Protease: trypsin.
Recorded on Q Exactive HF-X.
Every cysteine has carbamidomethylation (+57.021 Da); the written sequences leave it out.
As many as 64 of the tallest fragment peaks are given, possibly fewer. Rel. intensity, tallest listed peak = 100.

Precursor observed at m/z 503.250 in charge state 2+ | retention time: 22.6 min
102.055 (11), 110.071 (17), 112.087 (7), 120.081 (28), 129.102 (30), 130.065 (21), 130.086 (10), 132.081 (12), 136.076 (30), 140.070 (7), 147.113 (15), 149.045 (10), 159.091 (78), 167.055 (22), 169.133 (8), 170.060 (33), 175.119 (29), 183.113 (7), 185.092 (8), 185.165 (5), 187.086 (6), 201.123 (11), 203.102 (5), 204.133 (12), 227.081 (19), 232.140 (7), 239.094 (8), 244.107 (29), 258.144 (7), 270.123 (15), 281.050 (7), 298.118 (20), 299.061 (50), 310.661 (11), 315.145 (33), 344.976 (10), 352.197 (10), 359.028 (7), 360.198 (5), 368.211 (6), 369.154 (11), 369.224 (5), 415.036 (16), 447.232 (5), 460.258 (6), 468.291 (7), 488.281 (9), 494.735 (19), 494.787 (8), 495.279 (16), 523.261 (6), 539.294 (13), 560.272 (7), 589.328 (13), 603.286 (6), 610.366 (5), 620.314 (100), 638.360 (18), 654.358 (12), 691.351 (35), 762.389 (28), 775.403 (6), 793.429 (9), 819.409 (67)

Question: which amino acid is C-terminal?
Arginine, written R.

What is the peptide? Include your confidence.
#1 WGAAPYQGR	99%

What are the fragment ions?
{"immonium R-NH3": 112.087, "immonium Y": 136.076, "immonium W": 159.091, "y1": 175.119, "y2": 232.140, "b2": 244.107, "y5++": 310.661, "b3": 315.145, "y3": 360.198, "parent-NH3++": 494.735, "y4": 523.261, "y5-NH3": 603.286, "y5": 620.314, "y6": 691.351, "y7": 762.389, "y8": 819.409}